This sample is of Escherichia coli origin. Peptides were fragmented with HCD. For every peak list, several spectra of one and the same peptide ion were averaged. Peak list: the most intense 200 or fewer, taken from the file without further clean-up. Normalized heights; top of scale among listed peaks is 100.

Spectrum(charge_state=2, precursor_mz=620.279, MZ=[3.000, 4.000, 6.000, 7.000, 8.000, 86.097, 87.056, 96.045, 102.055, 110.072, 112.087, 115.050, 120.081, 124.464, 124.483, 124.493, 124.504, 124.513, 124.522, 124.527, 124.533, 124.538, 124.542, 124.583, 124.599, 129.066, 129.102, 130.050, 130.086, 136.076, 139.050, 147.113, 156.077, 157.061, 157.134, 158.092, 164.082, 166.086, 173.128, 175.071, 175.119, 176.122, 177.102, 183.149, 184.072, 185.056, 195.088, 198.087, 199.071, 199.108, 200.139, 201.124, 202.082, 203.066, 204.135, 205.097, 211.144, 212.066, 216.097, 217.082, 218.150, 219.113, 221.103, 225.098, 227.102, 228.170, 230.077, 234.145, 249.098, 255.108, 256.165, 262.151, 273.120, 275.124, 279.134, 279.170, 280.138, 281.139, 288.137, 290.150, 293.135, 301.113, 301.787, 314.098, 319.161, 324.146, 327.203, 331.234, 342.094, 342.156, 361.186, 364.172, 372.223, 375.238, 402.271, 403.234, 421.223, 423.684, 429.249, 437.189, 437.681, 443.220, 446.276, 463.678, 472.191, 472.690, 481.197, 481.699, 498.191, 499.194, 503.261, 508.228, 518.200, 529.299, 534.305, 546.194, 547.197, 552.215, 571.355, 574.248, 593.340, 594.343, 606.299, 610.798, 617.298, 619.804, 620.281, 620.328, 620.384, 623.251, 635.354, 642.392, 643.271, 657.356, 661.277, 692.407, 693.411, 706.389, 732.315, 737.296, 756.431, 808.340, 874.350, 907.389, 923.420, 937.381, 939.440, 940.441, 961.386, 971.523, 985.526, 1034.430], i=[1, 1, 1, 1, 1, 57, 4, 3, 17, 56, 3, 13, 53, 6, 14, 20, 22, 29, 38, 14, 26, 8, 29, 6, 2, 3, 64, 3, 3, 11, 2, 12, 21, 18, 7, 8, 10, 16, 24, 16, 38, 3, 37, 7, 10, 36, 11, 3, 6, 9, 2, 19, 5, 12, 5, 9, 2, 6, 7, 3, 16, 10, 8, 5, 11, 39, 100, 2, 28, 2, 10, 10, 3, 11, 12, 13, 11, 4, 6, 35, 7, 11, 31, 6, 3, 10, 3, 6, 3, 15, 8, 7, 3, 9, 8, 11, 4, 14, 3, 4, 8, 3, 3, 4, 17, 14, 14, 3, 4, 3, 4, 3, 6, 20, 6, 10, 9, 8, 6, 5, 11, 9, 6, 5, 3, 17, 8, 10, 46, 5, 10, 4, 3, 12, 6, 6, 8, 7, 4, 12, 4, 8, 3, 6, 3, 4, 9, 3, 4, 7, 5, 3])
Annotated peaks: y1 166.086, y2 279.170, y4 503.261, y5 617.298, y9 939.440, b2 230.077, b3 301.113, b6 552.215, b7 623.251, b8 737.296, b9 874.350, b9++ 437.681, b10 961.386, b10++ 481.197, b2-H2O 212.066, b10-H2O++ 472.191, a1 87.056, a2 202.082, a3 273.120, precursor++ 620.281, L/I immonium 86.097, H immonium 110.072, F immonium 120.081, b10-H2O++ isotope 472.690, b10++ isotope 481.699, y9 isotope 940.441
Sequence: NN[Deamidated]AGGHANHSLF
Match confidence: 0.60
Also possible: N[Deamidated]NAGGHANHSLF 0.40
Protein match: Superoxide dismutase [Mn] (sodA, P00448); Location: 74-85; Protein's organism: Escherichia coli